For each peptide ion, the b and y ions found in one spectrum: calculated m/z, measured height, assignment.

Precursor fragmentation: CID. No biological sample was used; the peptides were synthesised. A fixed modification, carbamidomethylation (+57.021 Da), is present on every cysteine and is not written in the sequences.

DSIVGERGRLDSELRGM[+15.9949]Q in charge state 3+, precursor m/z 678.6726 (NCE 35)
203.066 | 1 [b2];
254.121 | 1 [y4(2+)];
294.112 | 1 [y2];
316.150 | 4 [b3];
351.133 | 1 [y3];
375.184 | 1 [y6(2+)];
379.196 | 1 [b7(2+)];
415.219 | 2 [b4];
418.700 | 1 [y7(2+)];
472.240 | 1 [b5];
476.214 | 1 [y8(2+)];
485.757 | 7 [b9(2+)];
507.234 | 1 [y4];
532.756 | 1 [y9(2+)];
542.299 | 17 [b10(2+)];
599.812 | 100 [b11(2+)];
601.283 | 7 [b6];
620.318 | 16 [y5];
639.317 | 15 [y11(2+)];
643.328 | 10 [b12(2+)];
707.850 | 30 [b13(2+)];
717.368 | 7 [y12(2+)];
749.361 | 3 [y6];
757.384 | 8 [b7];
764.392 | 7 [b14(2+)];
810.400 | 3 [y14(2+)];
814.405 | 2 [b8];
836.393 | 43 [y7];
842.442 | 6 [b15(2+)];
859.934 | 3 [y15(2+)];
916.476 | 1 [y16(2+)];
944.471 | 6 [b17(2+)];
951.420 | 2 [y8];
970.506 | 1 [b9];
1064.504 | 2 [y9];
1083.591 | 1 [b10];
1198.617 | 1 [b11];
1220.605 | 1 [y10];
1277.627 | 1 [y11];
1285.650 | 1 [b12];
1527.776 | 1 [b14]

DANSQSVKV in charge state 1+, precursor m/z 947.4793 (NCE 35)
301.114 | 5 [b3];
345.250 | 4 [y3];
388.146 | 15 [b4];
432.282 | 31 [y4];
516.205 | 15 [b5];
560.340 | 10 [y5];
603.237 | 26 [b6];
647.372 | 23 [y6];
702.305 | 27 [b7];
761.415 | 19 [y7];
830.400 | 9 [b8];
832.452 | 100 [y8]

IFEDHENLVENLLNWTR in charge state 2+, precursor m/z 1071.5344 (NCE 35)
390.202 | 1 [b3];
462.246 | 16 [y3];
499.733 | 1 [b8(2+)];
505.229 | 2 [b4];
523.275 | 1 [y8(2+)];
549.267 | 1 [b9(2+)];
576.289 | 40 [y4];
613.788 | 1 [b10(2+)];
629.351 | 1 [y10(2+)];
642.288 | 15 [b5];
686.373 | 2 [y11(2+)];
689.373 | 37 [y5];
727.352 | 1 [b12(2+)];
750.894 | 1 [y12(2+)];
771.331 | 36 [b6];
802.457 | 23 [y6];
819.423 | 57 [y13(2+)];
840.915 | 3 [b14(2+)];
876.937 | 32 [y14(2+)];
885.374 | 26 [b7];
916.500 | 58 [y7];
941.458 | 22 [y15(2+)];
984.479 | 4 [b16(2+)];
998.458 | 57 [b8];
1014.992 | 18 [y16(2+)];
1045.542 | 100 [y8];
1097.526 | 45 [b9];
1144.611 | 83 [y9];
1226.569 | 31 [b10];
1257.695 | 28 [y10];
1340.612 | 13 [b11];
1371.738 | 59 [y11];
1453.696 | 25 [b12];
1500.781 | 40 [y12];
1566.780 | 30 [b13];
1637.839 | 8 [y13];
1680.823 | 17 [b14];
1752.866 | 4 [y14];
1866.902 | 11 [b15];
1881.909 | 2 [y15];
1967.950 | 6 [b16]

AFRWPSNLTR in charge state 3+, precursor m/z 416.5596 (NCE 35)
138.587 | 1 [y2(2+)];
175.119 | 13 [y1];
188.111 | 1 [b3(2+)];
195.129 | 2 [y3(2+)];
219.113 | 11 [b2];
252.150 | 4 [y4(2+)];
276.167 | 23 [y2];
281.150 | 5 [b4(2+)];
295.666 | 1 [y5(2+)];
329.677 | 17 [b5(2+)];
344.193 | 11 [y6(2+)];
373.193 | 52 [b6(2+)];
375.214 | 5 [b3];
389.251 | 41 [y3];
430.214 | 9 [b7(2+)];
437.233 | 4 [y7(2+)];
486.756 | 15 [b8(2+)];
503.294 | 46 [y4];
515.283 | 100 [y8(2+)];
537.280 | 3 [b9(2+)];
561.293 | 9 [b4];
588.817 | 22 [y9(2+)];
590.326 | 14 [y5];
658.346 | 3 [b5];
687.378 | 4 [y6];
745.378 | 5 [b6];
859.421 | 2 [b7];
873.458 | 1 [y7]

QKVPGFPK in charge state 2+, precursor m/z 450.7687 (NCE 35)
147.113 | 4 [y1];
227.145 | 2 [b4(2+)];
244.166 | 17 [y2];
257.161 | 4 [b2];
273.158 | 2 [y5(2+)];
322.692 | 9 [y6(2+)];
329.190 | 1 [b6(2+)];
356.229 | 15 [b3];
386.739 | 7 [y7(2+)];
391.234 | 12 [y3];
453.282 | 1 [b4];
510.303 | 21 [b5];
545.308 | 100 [y5];
644.377 | 44 [y6];
657.372 | 7 [b6];
754.425 | 5 [b7];
772.472 | 6 [y7]